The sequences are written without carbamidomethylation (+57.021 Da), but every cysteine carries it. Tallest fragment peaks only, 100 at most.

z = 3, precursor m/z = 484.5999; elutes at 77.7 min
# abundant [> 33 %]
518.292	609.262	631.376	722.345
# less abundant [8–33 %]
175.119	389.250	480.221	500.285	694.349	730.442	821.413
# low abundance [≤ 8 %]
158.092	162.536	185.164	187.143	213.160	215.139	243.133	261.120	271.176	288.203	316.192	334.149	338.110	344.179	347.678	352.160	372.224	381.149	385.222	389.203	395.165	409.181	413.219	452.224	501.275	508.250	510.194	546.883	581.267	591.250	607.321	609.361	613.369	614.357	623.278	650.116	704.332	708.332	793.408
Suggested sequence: VDHGAEIVIETLR (confidence 99%)
Monoisotopic mass: 1450.7780 Da
Error: -0.1 ppm
Matched intensity: 91%
Backbone bonds with an ion: 10 of 12
Order taken from the database: V1-H3
Identified fragments: 631.376 y(5), 722.345 b(7), 518.292 y(4), 609.262 b(6), 821.413 b(8), 389.250 y(3), 730.442 y(6), 694.349 a(7), 175.119 y(1), 480.221 b(5), 500.285 y(4)-H2O, 704.332 b(7)-H2O, 185.164 internal IV-CO, 591.250 b(6)-H2O, 581.267 a(6), 352.160 b(3), 243.133 internal EI, 395.165 internal HGAE, 215.139 internal TL, 271.176 y(2)-NH3, 288.203 y(2), 316.192 y(5)++, 158.092 y(1)-NH3, 613.369 y(5)-H2O, 409.181 b(4), 334.149 b(3)-H2O, 344.179 internal IET, 372.224 y(3)-NH3, 213.160 internal IV, 187.143 internal TL-CO, 381.149 internal DHGA, 452.224 a(5)

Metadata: Sample origin: Carassius carassius. The study asks how protein phosphorylation in the brain and liver of the anoxia-tolerant crucian carp changes during anoxia and reoxygenation. Fish were kept 5 days in normoxia, 5 days in anoxia, or 5 days in anoxia followed by 1 day of reoxygenation, and phosphopeptides were quantified label-free. This deposit holds only brain runs. Experimental condition: material: brain; extract: phosphopeptides (TiO2 enrichment). Digestion was done with trypsin. Instrument: Q Exactive.